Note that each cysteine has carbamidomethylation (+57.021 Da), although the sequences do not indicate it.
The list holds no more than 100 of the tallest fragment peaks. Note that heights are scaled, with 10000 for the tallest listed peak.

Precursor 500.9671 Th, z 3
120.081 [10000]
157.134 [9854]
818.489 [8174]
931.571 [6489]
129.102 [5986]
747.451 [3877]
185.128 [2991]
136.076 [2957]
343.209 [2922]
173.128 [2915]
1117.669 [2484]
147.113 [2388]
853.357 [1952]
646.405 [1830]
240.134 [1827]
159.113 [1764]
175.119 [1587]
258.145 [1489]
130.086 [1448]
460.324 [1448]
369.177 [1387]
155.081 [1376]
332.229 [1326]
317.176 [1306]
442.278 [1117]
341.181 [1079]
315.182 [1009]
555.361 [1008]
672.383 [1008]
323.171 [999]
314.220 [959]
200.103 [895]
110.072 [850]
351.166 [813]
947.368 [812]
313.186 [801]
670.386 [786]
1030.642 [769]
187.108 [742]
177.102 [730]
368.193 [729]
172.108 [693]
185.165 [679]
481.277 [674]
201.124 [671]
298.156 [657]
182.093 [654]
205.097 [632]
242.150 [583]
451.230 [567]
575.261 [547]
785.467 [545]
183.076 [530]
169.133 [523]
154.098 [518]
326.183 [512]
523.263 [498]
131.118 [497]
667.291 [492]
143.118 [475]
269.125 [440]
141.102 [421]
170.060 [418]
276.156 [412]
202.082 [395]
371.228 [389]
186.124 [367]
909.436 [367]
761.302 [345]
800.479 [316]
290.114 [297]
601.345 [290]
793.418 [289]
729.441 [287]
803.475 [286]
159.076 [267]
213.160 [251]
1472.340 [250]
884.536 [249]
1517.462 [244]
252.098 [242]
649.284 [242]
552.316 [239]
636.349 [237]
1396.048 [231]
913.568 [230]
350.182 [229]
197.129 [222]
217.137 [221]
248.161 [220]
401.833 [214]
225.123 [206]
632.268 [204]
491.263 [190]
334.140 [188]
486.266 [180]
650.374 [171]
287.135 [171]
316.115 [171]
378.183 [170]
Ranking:
1. ALQASVLATWKGKK | 0.99
Modified residues: none | Elemental formula: C69H117N19O18 | Error: -1.9 ppm | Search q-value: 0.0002 | Protein match: Fructose-bisphosphate aldolase (P53442) | Location: 305-318 | Organism: Schistosoma mansoni
Fragment ions: 129.10 = y1-H2O; 130.09 = y1-NH3; 147.11 = y1; 157.13 = a2; 185.13 = b2; 240.13 = int. ASV-H2O; 258.15 = int. ASV; 269.13 = int. QAS-H2O; 287.14 = int. QAS; 313.19 = b3; 314.22 = y3-H2O; 332.23 = y3; 371.23 = int. ASVL; 460.32 = y4; 552.32 = b6-H2O; 646.41 = y5; 650.37 = y12-NH3 2+; 729.44 = y6-H2O; 747.45 = y6; 800.48 = y7-H2O; 818.49 = y7; 913.57 = y8-H2O; 931.57 = y8; 1030.64 = y9; 1117.67 = y10

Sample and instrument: The sample is from Schistosoma mansoni. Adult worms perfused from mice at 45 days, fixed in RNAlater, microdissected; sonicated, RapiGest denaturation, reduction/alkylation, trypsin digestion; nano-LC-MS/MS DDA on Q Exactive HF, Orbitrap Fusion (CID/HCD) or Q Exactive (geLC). The sample: material: esophageal fragment; time: adult, 45 days after mouse infection. The proteins underwent trypsin digestion.